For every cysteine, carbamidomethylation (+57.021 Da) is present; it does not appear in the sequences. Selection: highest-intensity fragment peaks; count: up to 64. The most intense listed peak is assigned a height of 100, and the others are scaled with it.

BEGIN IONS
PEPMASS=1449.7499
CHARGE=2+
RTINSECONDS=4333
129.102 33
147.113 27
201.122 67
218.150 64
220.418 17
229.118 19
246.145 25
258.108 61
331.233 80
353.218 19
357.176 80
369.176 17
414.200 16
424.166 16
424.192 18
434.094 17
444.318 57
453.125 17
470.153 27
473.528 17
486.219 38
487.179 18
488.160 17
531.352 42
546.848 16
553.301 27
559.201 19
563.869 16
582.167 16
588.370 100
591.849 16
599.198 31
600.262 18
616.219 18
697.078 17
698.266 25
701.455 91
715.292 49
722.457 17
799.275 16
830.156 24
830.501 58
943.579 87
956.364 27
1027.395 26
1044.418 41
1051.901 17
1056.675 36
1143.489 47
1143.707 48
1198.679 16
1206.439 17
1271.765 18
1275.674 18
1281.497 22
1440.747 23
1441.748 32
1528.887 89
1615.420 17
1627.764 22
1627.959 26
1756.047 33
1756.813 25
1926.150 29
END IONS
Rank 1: DIQENDEEAVQVKEQSILELGSLLAK 0.99
Calculated monoisotopic mass: 2897.4870 Da
Mass error: -0.6 ppm
Intensity explained: 71%
From protein: 26S proteasome non-ATPase regulatory subunit 11 (PSMD11, O00231)
Protein's organism: Homo sapiens
Measured neutral mass: 2897.485 Da
Order not shown by the fragments: D1-I2, K13-E14
Marked peaks: y1 147.113, y2 218.150, y3 331.233, y4 444.318, y5 531.352, y6 588.370, y7 701.455, y8 830.501, y9 943.579, y10 1056.675, y11 1143.707, y12 1271.765, y14 1528.887, y15 1627.959, y16 1756.047, y18 1926.150, b2 229.118, b3 357.176, b4 486.219, b5 600.262, b6 715.292, b9 1044.418, b10 1143.489, b14 1627.764, y1-H2O 129.102, b6-NH3 698.266, b8-NH3 956.364, b9-NH3 1027.395, a2 201.122, prec-H2O++ 1440.747, int QE 258.108, int QEND 487.179, int ENDE 488.160

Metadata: The sample under study is from Homo sapiens. Sample conditions: clinical group: histologically normal; time: fetal; material: ovary; extract: basic reversed-phase peptide fractionation; method: basic reversed-phase fractionation, LTQ Orbitrap Elite; fraction: 19. Digestion enzyme: trypsin. The experiment used HCD for fragmentation.